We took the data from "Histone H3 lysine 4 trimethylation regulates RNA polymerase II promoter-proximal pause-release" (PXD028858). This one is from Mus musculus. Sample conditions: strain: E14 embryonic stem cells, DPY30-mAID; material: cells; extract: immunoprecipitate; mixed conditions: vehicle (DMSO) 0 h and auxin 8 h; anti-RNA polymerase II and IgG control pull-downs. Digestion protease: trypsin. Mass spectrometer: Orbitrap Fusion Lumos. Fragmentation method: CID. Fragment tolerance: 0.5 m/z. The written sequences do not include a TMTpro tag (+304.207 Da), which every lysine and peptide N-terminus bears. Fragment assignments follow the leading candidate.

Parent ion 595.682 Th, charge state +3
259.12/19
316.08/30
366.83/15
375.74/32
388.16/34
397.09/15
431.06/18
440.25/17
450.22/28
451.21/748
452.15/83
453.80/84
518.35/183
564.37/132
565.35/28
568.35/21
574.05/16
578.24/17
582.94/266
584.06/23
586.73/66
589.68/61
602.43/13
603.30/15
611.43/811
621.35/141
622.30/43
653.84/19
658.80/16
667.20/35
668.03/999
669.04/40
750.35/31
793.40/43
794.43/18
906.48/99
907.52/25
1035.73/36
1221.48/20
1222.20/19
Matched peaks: 375.74 [y4^2], 451.21 [y1], 452.15 [y1+i], 453.80 [b5^2], 518.35 [b6^2], 564.37 [y2], 582.94 [b7^2], 589.68 [p-H2O^3], 611.43 [b8^2], 621.35 [y3], 622.30 [y3+i], 668.03 [b9^2], 750.35 [y4], 793.40 [b4], 794.43 [b4+i], 906.48 [b5], 907.52 [b5+i]
Rank 1: LM(ox)DLLEEGLK
How sure: 0.99
Runners-up: -
Modified residues: oxidation on M2; Calculated monoisotopic mass: 1784.0251 Da; Bond coverage: 6 of 9; Order taken from the database: L1-L4